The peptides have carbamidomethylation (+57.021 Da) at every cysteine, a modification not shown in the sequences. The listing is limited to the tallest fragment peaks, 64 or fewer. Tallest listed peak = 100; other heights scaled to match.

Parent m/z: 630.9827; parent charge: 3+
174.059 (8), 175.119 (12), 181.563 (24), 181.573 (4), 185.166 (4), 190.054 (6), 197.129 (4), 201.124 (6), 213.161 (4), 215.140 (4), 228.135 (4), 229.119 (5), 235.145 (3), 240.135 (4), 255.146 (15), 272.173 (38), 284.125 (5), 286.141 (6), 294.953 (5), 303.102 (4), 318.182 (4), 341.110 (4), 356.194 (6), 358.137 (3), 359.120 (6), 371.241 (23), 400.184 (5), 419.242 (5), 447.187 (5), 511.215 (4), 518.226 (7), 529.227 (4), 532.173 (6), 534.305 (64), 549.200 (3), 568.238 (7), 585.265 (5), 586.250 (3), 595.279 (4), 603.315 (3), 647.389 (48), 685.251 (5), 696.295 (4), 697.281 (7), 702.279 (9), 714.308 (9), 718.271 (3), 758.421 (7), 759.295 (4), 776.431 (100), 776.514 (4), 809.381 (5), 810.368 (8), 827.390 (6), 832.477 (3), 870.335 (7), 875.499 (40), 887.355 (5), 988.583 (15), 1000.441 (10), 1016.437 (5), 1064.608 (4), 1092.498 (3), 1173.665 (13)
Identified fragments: 175.119: y1 +R, 272.173: y2 +P, 371.241: y3 +V, 534.305: y4 +Y, 647.389: y5 +L, 776.431: y6 +E, 875.499: y7 +V, 988.583: y8 +L, 1173.665: y10 +GQ, 190.054: b1 +[Acetyl]-M[Oxidation], 718.271: b5, 1016.437: b8 +GQL, 255.146: y2-NH3, 758.421: y6-H2O, 185.166: internal LV-CO, 197.129: internal VP, 201.124: internal VE-CO, 213.161: internal LV, 228.135: internal K[Acetyl]G, 229.119: internal VE, 286.141: internal DK[Acetyl], 341.110: internal END-H2O, 356.194: internal K[Acetyl]GQ, 359.120: internal END, 400.184: internal NDK[Acetyl], 529.227: internal ENDK[Acetyl]
Best match: [Acetyl]-M[Oxidation]ENDK[Acetyl]GQLVELYVPR
Certainty: very strong
Modified residues: acetylation on the N-terminus, oxidation on M1 and acetylation on K5
Molecular formula: C82H131N21O28S
Calculated mass: 1889.9193 Da
Mass error: +3.7 ppm
Intensity explained: 68%
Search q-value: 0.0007
Neutral mass: 1889.926 Da

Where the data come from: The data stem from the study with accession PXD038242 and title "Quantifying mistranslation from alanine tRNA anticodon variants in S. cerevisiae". The sample under study is from Saccharomyces cerevisiae. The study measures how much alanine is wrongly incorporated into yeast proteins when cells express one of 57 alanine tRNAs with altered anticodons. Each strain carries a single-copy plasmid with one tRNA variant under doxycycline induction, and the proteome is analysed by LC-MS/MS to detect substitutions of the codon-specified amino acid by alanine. Conditions of this sample: material: cells; medium: medium lacking leucine and uracil. The enzyme used for digestion was trypsin. Acquisition: HCD on Orbitrap Eclipse.